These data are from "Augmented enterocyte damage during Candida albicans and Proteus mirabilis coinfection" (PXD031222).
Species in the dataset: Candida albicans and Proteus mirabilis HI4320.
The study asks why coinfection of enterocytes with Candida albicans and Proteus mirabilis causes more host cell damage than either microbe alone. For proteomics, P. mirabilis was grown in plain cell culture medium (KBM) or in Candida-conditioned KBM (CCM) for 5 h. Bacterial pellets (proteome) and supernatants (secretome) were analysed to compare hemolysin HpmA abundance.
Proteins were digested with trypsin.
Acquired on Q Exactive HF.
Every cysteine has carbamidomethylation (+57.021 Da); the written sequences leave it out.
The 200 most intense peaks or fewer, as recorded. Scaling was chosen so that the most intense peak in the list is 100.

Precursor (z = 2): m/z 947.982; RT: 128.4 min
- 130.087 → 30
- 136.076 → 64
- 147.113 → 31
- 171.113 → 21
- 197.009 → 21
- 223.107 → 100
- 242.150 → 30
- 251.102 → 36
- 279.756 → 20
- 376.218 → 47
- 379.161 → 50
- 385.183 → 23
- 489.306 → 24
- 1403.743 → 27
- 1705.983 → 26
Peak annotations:
y(1)	147.113
y(3)	376.218
y(4)	489.306
b(2)	251.102
b(3)	379.161
y(1)-NH3	130.087
a(2)	223.107
int QL	242.150
imm(Y)	136.076
Likeliest peptide: SYQLQMGDQIEIITQK
How sure: strong, 90%
Close rivals: n/a
Modifications: none
Chemical formula: C82H135N21O28S
Intensity explained: 75%
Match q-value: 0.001
Protein match: GTP pyrophosphokinase (relA, B4EUF3)
Peptide ends: one end was not made by the enzyme
Stretches of unproven order: S1-Y2, L4-I12, T14-Q15